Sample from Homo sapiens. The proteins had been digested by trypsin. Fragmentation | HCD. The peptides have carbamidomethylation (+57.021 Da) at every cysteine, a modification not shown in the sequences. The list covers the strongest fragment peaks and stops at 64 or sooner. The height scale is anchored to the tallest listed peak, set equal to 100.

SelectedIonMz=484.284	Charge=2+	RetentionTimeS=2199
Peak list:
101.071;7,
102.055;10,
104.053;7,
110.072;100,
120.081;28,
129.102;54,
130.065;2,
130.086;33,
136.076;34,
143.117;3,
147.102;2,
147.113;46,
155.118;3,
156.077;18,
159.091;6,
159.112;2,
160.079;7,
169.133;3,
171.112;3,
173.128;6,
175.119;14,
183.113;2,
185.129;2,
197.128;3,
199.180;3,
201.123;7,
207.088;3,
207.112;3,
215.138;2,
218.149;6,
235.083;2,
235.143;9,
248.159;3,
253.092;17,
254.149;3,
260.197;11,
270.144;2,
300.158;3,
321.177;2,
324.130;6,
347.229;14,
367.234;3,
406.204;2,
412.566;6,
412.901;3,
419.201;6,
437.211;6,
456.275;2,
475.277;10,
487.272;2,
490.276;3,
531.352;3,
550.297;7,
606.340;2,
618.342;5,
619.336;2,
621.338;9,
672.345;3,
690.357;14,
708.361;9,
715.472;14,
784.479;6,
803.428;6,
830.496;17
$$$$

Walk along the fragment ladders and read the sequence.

The precursor m/z of 484.284 at charge 2+ translates to a neutral mass of 966.553 Da.

From a start of water plus a proton (19.018), the y ions read from the C-terminal end:
y1 147.113: +128.095 = K
y2 260.197: +113.084 = L/I
y3 347.229: +87.032 = S
y5 531.352: +184.123 = possibly A + L/I (order not shown)
y7 715.472: +184.120 = possibly A + L/I (order not shown)
y8 830.496: +115.024 = possibly D
Gap between the last y ion and the whole peptide (MH+): 137.06 = H

Stepping through the b ions from the N-terminus, beginning from a proton (1.007):
b2 253.092: +252.085 = possibly D + H (order not shown)
b3 324.130: +71.038 = A
b4 437.211: +113.081 = L/I
b5 550.297: +113.086 = L/I
b6 621.338: +71.041 = A
b7 708.361: +87.023 = S
From the last b ion to the whole peptide (MH+, less water): 241.19 = possibly K + L/I (order not shown)

That gives H{115.024}ALLASLK; these steps do not settle the rest. I and L are not distinguished.

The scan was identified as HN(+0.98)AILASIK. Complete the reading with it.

- N(+0.98): calculated 115.027, observed 115.024
Whole peptide: calculated 966.550 Da, measured 966.553.

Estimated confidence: 99%
Ions assigned: immonium H at 110.072; y1-H2O at 129.102; y1-NH3 at 130.086; y1 at 147.113; AI internal at 185.129; y4-NH3++ at 201.123; b2-H2O at 235.083; b2 at 253.092; y2 at 260.197; N(+0.98)AI internal at 300.158; b3 at 324.130; y3 at 347.229; b4-H2O at 419.201; b4 at 437.211; prec-H2O++ at 475.277; y5 at 531.352; b5 at 550.297; b6 at 621.338; b7-H2O at 690.357; b7 at 708.361; y7 at 715.472; y8 at 830.496